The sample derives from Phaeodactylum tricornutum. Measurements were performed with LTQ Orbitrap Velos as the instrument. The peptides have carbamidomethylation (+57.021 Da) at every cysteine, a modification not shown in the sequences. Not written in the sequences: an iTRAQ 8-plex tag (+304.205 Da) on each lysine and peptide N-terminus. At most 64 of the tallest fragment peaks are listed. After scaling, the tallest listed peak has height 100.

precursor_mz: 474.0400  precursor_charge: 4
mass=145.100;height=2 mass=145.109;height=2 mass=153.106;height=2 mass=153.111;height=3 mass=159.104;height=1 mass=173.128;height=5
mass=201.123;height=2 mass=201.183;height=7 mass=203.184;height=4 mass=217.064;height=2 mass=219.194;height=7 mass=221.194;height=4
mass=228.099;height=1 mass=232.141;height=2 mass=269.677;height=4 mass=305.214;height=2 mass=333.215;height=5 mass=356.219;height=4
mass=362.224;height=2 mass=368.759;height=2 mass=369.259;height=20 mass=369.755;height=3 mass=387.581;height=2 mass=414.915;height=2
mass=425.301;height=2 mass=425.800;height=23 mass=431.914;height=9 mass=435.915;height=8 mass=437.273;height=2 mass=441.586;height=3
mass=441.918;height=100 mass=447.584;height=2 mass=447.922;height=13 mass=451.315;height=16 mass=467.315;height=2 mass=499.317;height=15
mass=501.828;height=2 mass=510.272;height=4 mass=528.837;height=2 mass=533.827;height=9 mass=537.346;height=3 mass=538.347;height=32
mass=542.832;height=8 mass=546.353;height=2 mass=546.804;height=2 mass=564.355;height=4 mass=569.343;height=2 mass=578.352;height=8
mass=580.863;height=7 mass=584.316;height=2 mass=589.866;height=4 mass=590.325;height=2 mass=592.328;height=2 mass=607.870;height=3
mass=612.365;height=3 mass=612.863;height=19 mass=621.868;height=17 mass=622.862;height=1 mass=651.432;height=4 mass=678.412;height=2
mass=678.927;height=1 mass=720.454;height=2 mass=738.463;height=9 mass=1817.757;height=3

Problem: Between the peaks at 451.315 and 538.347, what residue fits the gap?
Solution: The separation is 87.032, consistent with serine (S) at residue mass 87.032.

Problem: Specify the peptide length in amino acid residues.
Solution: 9 residues long.

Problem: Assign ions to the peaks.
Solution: 538.347 is y2, 425.800 is b2^2+, 369.259 is b1^2+, 612.863 is b6-H2O^2+, 621.868 is b6^2+, 451.315 is y1, 499.317 is b3^2+, 738.463 is y4, 533.827 is b4-H2O^2+, 542.832 is b4^2+, 578.352 is b5^2+, 173.128 is SL-CO internal, 651.432 is y3, 269.677 is y2^2+, 369.755 is b1^2+ M+1, 720.454 is y4-H2O, 678.412 is b7^2+, 569.343 is b5-H2O^2+, 305.214 is intact tag, 201.123 is SL internal

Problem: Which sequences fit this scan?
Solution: KLM(ox)SASLSK 99%

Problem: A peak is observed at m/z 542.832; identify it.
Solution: m/z 542.832 is assigned as b4^2+, that is, the first 4 residues (KLMS), charge 2+.

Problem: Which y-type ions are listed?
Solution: y1, y2, y3 and y4.